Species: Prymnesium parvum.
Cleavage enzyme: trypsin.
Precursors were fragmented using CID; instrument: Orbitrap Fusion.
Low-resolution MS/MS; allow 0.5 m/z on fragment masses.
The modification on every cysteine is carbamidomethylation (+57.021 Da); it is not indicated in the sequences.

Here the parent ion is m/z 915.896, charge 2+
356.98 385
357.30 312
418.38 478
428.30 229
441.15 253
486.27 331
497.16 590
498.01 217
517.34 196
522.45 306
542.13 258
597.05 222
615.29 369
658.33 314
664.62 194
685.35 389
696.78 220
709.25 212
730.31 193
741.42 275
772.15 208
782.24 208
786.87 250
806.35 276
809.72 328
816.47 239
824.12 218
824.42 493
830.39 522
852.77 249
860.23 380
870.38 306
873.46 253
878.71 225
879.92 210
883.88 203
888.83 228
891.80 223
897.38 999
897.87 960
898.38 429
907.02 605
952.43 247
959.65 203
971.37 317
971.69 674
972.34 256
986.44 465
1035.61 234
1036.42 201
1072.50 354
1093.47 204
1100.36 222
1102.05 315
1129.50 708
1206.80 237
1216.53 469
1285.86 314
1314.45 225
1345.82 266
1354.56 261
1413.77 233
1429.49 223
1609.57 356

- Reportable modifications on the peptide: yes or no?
  No modification to report.

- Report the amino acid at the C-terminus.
  R, arginine.

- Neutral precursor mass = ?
  1829.777 Da, i.e. (m/z − 1.00728) × 2.

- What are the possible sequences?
  QVEEESGTFCFVEGGR (very strong)

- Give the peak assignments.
  1129.50: y10 | 971.69: y8 | 907.02: prec-H2O++ | 824.42: y7 | 418.38: y4 | 1216.53: y11 | 685.35: b6-NH3 | 356.98: b3 | 860.23: b8 | 615.29: b5 | 1072.50: y9 | 486.27: b4 | 806.35: y7-H2O | 741.42: b7-H2O | 1345.82: y12 | 1413.77: b12 | 1314.45: b11 | 517.34: y5

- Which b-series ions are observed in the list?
  b3, b4, b5, b8, b11 and b12.

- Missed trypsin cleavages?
  None present.